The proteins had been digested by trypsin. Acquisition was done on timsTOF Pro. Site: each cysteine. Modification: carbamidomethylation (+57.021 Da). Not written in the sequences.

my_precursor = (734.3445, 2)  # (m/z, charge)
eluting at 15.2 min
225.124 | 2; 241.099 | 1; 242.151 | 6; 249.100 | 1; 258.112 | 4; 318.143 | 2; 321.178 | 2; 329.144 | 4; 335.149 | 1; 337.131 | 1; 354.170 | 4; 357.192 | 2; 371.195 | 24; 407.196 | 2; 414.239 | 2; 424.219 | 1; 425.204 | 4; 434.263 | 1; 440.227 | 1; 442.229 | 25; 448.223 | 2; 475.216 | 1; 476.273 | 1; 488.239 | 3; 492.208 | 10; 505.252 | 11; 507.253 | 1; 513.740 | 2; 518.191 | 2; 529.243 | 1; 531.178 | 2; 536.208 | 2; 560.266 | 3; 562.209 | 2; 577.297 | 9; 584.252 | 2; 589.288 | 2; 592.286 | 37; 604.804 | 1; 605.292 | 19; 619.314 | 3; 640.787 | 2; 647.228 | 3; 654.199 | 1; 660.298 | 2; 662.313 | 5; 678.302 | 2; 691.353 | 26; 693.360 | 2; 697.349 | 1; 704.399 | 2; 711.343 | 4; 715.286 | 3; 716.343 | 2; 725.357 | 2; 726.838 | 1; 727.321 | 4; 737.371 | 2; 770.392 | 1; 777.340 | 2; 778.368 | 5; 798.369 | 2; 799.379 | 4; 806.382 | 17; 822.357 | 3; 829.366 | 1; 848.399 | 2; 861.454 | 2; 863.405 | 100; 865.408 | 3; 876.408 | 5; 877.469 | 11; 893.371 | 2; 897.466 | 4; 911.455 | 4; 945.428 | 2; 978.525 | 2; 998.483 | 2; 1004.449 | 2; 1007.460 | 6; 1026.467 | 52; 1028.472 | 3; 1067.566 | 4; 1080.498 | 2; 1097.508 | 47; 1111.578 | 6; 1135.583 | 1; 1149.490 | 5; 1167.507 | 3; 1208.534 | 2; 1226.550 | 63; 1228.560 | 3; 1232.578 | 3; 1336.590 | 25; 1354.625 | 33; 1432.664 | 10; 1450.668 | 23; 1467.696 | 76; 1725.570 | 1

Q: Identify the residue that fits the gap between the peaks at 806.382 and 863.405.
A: The observed gap, 57.023, agrees with the residue mass of glycine (G), 57.021.

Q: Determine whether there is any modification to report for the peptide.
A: Nope.

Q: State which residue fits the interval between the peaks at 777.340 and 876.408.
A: A gap of 99.068 fits valine (V), residue mass 99.068.

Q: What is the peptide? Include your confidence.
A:
* IQEAYGDVSGLCR (prob. 99%)

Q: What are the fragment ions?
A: 335.149 -> y2 | 505.252 -> y4 | 592.286 -> y5 | 691.353 -> y6 | 806.382 -> y7 | 863.405 -> y8 | 1026.467 -> y9 | 513.740 -> y9++ | 1097.508 -> y10 | 1226.550 -> y11 | 242.151 -> b2 | 371.195 -> b3 | 442.229 -> b4 | 605.292 -> b5 | 662.313 -> b6 | 777.340 -> b7 | 876.408 -> b8 | 1208.534 -> y11-H2O | 1336.590 -> y12-H2O | 225.124 -> b2-NH3 | 354.170 -> b3-NH3 | 424.219 -> b4-H2O | 425.204 -> b4-NH3 | 945.428 -> b9-H2O | 577.297 -> a5 | 1467.696 -> precursor | 329.144 -> int. QEA | 492.208 -> int. QEAY